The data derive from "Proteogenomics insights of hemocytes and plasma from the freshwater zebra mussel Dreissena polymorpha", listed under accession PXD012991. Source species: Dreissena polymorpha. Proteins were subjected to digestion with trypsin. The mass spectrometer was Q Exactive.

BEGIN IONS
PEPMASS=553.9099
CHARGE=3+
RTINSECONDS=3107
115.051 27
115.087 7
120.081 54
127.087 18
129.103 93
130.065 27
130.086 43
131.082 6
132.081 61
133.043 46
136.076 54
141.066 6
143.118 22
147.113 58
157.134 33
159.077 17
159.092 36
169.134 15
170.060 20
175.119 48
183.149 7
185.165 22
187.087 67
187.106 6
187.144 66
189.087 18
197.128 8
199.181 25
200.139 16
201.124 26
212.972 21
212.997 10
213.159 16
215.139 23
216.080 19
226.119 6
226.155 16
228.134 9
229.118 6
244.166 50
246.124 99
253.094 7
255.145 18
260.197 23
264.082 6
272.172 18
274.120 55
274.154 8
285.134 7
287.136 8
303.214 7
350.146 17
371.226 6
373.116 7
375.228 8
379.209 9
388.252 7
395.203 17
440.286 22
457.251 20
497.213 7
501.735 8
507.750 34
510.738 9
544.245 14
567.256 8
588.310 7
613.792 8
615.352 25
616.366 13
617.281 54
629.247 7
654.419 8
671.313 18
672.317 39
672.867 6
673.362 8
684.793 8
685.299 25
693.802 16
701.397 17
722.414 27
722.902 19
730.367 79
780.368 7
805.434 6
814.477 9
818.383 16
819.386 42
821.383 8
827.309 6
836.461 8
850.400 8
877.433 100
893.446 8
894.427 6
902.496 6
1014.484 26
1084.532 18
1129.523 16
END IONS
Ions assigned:
175.119 → y1
272.172 → y2
457.251 → y4
617.281 → y5
730.367 → y6
877.433 → y7
1014.484 → y8
507.750 → y8^2+
1129.523 → y9
613.792 → y10^2+
693.802 → y11^2+
274.120 → b2
255.145 → y2-NH3
684.793 → y11-H2O^2+
685.299 → y11-NH3^2+
246.124 → a2
350.146 → int(PDH)
373.116 → int(C(+57.02)PD)
497.213 → int(PDHF)
120.081 → immonium F
133.043 → immonium C(cam)
159.092 → immonium W
Leading candidate: SWC(+57.02)PDHFIC(+57.02)ANPR (prob. 0.99)
Chemical formula: C72H102N22O20S2 | Calculated mass: 1658.7082 Da | Precursor error: -0.2 ppm | Bonds covered: 10 of 12 | Measured neutral mass: 1658.708 Da